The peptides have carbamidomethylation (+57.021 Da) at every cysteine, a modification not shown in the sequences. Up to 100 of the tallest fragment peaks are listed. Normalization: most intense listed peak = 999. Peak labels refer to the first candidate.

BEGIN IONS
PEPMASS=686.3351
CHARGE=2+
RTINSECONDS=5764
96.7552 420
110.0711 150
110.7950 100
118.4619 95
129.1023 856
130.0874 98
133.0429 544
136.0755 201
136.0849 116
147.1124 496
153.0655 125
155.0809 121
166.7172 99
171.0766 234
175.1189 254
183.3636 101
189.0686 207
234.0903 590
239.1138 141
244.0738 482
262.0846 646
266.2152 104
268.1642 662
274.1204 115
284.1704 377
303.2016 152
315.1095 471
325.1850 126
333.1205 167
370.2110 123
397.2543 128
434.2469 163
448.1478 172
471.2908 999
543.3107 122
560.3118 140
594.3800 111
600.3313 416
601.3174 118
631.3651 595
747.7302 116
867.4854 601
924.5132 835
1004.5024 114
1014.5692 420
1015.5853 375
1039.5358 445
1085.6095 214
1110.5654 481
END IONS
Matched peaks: 129.10 (y1-H2O); 130.09 (y1-NH3); 133.04 (a1); 147.11 (y1); 155.08 (int GP); 234.09 (a2); 244.07 (b2-H2O); 262.08 (b2); 268.16 (int PGI); 303.20 (y3); 315.11 (b3-H2O); 325.19 (int GPGI); 333.12 (b3); 434.25 (y9 2+); 448.15 (b4); 471.29 (y5); 600.33 (y6); 867.49 (y9); 924.51 (y10); 1039.54 (y11); 1110.57 (y12)
Possible identities:
1. CTADGPGIEPAGVK	99%
PTMs: only the fixed ones | Chemical formula: C57H94N16O21S | Explained intensity: 64% | Cleavages seen: 8 of 13 | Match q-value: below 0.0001 | Observed mass: 1370.656 Da | Residues the ladder does not order: C1-T2, P6-I8, P10-A11, G12-V13

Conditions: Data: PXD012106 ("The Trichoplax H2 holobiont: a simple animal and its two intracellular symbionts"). Organism(s): Trichoplax sp. H2. Experimental condition: material: whole animals. Proteins were digested with trypsin. Setup: Q Exactive, HCD.